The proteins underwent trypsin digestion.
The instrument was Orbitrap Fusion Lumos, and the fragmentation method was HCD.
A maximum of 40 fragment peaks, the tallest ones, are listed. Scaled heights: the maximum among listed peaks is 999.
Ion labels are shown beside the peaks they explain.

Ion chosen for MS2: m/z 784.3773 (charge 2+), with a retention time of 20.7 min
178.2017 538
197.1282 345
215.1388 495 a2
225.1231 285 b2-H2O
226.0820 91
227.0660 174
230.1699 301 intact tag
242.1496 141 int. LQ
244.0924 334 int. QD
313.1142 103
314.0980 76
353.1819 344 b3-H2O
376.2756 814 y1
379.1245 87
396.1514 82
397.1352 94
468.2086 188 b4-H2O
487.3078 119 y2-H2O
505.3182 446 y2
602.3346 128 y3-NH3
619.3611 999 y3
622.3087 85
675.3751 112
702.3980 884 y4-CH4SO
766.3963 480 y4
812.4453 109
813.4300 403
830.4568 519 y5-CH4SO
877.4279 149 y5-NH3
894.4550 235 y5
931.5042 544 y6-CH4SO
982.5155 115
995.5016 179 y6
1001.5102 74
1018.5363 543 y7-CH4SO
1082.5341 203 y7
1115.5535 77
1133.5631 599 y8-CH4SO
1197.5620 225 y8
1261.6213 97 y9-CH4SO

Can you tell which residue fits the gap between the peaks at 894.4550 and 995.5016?
The interval measures 101.0466 and matches threonine (T), residue mass 101.0477.

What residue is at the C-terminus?
Residue: lysine (K).

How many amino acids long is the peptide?
11 residues in total.

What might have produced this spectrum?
{"ELQDSTQM(ox)NEK(tmt)": "99%"}

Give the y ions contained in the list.
y1, y2, y3, y4, y5, y6, y7 and y8.

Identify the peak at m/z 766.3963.
The signal at m/z 766.3963 is annotated y4: the last 4 residues (MNEK), charge 1+.